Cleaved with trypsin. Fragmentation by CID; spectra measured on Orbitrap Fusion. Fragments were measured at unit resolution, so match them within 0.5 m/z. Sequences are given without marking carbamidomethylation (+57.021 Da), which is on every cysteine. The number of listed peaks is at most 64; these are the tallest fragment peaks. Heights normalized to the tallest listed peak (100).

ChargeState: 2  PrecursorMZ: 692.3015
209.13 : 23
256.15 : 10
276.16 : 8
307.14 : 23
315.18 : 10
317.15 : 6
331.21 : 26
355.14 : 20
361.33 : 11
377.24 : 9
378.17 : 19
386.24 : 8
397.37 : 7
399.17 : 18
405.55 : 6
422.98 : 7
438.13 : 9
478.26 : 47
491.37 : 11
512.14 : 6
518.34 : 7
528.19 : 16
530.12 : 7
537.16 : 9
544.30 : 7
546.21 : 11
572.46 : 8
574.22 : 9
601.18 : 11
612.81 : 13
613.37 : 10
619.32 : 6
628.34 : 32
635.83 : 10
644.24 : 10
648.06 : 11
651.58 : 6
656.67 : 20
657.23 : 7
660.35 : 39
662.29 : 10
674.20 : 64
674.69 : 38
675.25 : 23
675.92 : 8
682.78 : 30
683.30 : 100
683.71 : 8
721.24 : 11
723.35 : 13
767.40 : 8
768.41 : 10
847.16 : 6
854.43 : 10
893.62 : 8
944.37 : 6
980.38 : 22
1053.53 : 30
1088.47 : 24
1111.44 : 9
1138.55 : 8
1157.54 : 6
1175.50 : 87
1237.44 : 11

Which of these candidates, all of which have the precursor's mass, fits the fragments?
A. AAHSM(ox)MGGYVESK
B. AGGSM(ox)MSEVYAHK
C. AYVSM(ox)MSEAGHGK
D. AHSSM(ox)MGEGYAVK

Select D (AHSSM(ox)MGEGYAVK). How many b and y ions match? 4 for A, 8 for B, 3 for C and 15 for D.

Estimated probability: 98%
Fragment matches: [(209.13, "b2"), (317.15, "y3"), (331.21, "b6(2+)"), (355.14, "a4"), (512.14, "b5-18"), (530.12, "b5"), (537.16, "y5"), (619.32, "b12(2+)"), (683.30, "precursor-18(2+)"), (723.35, "y7"), (847.16, "b8"), (854.43, "y8"), (1088.47, "y10"), (1138.55, "b11"), (1157.54, "y11-18"), (1175.50, "y11"), (1237.44, "b12")]